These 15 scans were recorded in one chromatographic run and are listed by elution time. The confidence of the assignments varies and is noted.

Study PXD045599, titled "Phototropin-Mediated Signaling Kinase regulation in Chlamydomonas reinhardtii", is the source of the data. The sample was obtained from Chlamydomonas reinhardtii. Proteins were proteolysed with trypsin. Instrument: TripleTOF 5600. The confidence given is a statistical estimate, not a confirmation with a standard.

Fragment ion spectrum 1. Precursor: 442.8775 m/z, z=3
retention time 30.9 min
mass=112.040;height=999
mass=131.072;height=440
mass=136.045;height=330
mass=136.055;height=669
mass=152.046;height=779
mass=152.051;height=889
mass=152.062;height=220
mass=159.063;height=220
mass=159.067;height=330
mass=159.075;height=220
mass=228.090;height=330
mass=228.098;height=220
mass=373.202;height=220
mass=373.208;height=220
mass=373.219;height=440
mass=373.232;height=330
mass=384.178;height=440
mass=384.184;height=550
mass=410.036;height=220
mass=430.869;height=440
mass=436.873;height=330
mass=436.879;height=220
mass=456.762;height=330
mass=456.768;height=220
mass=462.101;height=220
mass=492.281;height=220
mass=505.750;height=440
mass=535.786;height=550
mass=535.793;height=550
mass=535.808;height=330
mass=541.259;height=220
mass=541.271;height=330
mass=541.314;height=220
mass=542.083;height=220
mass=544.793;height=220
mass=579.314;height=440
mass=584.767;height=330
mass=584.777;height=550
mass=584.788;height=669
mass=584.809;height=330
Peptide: ASSATNRVS[Phospho]PTR (good, 90%)
Matched intensity: 21%
Peaks accounted for:
ion	m/z
y3 +PTR	373.219
y8²⁺	505.750
y9²⁺ +A	541.259
y10²⁺ +S	584.777
b2 +AS	159.075
y5-H3PO4	541.314
y10-H3PO4²⁺	535.786
b3-H2O	228.098
precursor-H2O³⁺	436.873

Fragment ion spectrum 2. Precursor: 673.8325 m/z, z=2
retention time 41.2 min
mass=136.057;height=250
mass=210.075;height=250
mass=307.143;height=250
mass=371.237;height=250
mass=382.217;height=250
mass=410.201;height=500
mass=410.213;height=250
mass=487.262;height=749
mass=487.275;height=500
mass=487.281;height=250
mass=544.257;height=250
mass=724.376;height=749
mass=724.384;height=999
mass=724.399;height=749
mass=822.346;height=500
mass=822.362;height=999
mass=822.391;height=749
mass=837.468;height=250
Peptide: not identified

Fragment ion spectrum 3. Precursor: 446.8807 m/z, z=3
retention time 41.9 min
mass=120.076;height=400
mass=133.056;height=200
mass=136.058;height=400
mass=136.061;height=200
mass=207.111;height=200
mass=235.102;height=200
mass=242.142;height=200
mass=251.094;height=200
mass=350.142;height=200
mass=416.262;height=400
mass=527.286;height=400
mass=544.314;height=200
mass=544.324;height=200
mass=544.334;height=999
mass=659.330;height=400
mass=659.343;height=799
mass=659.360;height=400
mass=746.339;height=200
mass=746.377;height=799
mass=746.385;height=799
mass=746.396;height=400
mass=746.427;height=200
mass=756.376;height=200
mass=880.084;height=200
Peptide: no reliable match

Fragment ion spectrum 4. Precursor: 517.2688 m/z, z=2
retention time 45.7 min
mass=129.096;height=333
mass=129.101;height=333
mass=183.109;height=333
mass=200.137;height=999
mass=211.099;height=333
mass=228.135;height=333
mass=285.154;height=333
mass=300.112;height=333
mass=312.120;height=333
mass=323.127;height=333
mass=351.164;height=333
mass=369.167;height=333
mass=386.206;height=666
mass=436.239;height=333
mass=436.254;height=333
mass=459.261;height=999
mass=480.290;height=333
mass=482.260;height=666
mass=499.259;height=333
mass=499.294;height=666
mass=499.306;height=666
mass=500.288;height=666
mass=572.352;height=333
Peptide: unassigned

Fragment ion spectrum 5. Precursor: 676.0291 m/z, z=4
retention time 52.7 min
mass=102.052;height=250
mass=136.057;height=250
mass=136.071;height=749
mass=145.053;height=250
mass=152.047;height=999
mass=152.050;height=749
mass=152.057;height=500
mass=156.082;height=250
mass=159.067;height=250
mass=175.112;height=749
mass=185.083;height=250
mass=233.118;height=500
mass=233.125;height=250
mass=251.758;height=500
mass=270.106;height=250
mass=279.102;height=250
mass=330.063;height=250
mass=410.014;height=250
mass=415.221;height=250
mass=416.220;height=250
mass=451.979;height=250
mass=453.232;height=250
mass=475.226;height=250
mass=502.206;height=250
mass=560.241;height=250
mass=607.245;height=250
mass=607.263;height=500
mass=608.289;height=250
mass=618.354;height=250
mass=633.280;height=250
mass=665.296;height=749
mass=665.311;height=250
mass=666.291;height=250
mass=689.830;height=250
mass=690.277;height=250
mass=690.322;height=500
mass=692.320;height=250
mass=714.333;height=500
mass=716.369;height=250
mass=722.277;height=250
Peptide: no confident match

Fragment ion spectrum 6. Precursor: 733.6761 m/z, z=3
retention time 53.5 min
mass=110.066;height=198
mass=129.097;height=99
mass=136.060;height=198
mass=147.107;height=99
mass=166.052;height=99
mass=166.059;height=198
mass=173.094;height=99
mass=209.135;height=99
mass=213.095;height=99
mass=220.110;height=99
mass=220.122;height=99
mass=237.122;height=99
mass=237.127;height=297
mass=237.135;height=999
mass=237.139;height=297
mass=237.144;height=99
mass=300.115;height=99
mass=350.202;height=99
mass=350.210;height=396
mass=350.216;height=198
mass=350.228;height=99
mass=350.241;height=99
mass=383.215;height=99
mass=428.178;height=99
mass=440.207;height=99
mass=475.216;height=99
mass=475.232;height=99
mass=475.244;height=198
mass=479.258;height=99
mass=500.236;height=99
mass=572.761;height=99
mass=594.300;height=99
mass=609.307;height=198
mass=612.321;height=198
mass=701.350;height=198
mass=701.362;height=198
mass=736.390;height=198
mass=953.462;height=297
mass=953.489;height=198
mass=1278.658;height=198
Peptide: unidentified

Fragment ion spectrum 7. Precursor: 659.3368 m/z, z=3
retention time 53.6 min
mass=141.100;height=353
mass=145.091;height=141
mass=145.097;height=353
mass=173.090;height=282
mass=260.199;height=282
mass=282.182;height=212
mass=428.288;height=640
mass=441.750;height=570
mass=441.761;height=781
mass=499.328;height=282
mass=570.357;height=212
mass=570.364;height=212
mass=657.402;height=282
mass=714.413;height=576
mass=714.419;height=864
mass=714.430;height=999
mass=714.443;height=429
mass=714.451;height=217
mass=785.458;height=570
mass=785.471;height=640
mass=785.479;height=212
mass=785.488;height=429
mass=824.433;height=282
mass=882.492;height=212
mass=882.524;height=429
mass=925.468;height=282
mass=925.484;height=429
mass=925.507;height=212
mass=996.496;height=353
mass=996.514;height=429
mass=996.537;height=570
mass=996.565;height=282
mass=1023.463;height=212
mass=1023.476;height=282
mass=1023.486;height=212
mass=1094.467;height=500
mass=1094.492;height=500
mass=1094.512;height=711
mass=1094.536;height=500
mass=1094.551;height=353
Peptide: no reliable match

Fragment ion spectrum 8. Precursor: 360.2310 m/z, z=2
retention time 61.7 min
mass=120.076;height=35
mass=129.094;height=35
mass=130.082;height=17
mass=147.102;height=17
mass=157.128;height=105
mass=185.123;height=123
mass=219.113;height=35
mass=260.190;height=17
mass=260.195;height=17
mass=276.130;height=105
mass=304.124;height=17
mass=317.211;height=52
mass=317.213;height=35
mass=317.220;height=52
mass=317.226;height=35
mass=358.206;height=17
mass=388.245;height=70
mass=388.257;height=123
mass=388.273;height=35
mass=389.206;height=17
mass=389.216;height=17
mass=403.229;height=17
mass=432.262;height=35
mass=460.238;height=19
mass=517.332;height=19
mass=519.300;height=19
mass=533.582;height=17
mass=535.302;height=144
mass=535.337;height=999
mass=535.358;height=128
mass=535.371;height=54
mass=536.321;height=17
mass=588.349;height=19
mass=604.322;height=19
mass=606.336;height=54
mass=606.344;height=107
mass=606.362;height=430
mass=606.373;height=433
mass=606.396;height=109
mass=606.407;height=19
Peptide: LAFAGLK (fair, 65%)
Peaks accounted for:
ion	m/z
y2 +LK	260.195
y3 +G	317.220
y4 +A	388.257
y6 +AF	606.362
b4	403.229

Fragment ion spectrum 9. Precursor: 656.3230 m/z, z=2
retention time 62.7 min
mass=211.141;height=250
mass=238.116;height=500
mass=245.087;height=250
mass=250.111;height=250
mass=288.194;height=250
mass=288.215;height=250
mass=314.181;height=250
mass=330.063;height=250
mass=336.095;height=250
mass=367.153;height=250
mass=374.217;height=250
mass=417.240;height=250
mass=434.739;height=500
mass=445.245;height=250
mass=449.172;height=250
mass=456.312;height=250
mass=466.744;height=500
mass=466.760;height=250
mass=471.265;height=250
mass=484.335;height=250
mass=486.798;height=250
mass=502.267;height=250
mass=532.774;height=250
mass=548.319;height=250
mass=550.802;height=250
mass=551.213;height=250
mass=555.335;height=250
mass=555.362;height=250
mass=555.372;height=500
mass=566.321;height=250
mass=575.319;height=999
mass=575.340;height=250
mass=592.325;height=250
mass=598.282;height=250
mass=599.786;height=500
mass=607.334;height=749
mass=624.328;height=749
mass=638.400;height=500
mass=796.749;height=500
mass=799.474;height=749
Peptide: LPAS[Phospho]PM[Oxidation]AIM[Oxidation]LR (tentative, 40%)
Peaks accounted for:
ion	m/z
y4	548.319
b2 +LP	211.141
b4 +AS[Phospho]	449.172
y5-CH4SO	555.362
y8-H3PO4²⁺	466.744
precursor-H3PO4²⁺	607.334

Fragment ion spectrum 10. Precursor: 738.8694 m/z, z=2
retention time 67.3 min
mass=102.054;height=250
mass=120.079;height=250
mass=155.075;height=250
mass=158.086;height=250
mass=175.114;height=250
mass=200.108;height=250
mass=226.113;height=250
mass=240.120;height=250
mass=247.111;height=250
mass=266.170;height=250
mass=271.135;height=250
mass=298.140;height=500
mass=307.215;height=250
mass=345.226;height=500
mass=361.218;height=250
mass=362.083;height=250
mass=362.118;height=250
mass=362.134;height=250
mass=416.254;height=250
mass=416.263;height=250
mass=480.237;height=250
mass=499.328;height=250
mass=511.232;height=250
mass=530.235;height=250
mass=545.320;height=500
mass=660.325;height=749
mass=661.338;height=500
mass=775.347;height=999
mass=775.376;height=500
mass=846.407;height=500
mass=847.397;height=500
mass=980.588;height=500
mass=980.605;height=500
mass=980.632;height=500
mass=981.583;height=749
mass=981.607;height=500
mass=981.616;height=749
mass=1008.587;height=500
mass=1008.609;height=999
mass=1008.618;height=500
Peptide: unknown

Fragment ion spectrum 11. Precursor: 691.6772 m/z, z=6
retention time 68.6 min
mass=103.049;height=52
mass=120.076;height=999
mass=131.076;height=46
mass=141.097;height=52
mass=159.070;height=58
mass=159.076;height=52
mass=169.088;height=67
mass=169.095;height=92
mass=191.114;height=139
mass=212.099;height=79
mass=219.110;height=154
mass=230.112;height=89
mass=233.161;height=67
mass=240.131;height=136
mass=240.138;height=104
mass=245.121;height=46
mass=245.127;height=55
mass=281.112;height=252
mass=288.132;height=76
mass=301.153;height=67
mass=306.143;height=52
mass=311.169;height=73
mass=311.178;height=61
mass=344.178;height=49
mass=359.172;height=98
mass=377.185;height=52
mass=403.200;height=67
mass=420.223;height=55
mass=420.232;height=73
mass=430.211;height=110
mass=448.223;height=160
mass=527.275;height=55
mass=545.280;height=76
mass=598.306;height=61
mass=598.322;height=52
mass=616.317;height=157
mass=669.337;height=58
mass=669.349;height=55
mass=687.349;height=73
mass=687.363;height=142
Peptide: unknown

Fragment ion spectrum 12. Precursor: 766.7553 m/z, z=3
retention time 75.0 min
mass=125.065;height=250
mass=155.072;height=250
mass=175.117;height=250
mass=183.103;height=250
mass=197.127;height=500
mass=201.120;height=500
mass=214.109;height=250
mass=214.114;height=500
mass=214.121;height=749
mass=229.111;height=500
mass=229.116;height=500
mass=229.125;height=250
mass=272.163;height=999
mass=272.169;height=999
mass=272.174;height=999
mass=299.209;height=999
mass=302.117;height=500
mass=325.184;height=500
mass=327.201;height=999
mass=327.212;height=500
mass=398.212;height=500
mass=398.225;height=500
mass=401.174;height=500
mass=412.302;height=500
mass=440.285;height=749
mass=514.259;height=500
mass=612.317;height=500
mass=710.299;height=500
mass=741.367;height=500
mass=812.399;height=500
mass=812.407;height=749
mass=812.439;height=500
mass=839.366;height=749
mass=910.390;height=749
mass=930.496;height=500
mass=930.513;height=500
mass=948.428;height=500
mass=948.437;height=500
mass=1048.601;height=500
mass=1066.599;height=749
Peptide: GGVLLPVAGLKEPAAT[Phospho]VATNSPR (speculative, 20%); else GGVLLPVAGLKEPAATVATNS[Phospho]PR (speculative, 10%); else GGVLLPVAGLKEPAATVAT[Phospho]NSPR (speculative, 10%)
Peaks accounted for under the best match:
ion	m/z
y1 +R	175.117
y2 +P	272.174
b3 +GGV	214.121
b4 +L	327.201
b5 +L	440.285
a4	299.209

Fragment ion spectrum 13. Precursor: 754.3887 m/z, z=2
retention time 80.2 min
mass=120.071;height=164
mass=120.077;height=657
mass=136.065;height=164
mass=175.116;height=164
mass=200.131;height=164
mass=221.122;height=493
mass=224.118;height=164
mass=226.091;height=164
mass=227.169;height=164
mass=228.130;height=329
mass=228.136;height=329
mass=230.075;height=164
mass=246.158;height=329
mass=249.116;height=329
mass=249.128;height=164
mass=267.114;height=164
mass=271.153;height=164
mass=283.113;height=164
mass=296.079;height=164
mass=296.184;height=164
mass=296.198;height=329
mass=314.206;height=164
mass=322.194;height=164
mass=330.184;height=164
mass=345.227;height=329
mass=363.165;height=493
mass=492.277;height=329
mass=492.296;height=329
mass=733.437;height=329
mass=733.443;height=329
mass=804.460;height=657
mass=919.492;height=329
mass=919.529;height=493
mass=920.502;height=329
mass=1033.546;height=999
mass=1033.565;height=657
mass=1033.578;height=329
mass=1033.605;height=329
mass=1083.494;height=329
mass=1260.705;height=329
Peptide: no reliable match

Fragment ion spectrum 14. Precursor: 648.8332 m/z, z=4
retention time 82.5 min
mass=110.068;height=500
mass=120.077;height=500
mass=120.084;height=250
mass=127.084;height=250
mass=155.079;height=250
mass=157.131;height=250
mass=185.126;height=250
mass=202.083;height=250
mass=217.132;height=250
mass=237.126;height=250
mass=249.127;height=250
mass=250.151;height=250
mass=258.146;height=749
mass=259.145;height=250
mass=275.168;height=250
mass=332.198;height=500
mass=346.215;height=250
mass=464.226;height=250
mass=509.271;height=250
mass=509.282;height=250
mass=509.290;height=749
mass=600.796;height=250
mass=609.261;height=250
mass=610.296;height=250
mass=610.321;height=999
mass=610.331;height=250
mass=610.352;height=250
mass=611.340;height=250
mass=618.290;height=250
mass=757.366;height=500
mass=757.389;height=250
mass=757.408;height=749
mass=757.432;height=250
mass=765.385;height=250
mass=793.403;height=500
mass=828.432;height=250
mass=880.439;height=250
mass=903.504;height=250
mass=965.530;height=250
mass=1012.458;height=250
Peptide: unknown

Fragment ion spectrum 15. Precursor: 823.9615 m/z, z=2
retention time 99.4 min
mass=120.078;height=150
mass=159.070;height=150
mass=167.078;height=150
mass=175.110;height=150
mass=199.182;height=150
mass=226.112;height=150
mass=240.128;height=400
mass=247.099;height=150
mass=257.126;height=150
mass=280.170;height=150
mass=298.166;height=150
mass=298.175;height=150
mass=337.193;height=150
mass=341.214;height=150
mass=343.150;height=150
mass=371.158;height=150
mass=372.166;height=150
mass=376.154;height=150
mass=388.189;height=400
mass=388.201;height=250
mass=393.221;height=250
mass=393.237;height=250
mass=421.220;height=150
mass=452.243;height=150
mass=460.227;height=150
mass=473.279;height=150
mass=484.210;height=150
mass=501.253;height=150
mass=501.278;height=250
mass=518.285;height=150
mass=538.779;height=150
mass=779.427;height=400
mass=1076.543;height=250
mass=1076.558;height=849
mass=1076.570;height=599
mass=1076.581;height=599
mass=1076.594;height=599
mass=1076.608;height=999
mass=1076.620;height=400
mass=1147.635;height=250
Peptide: not identified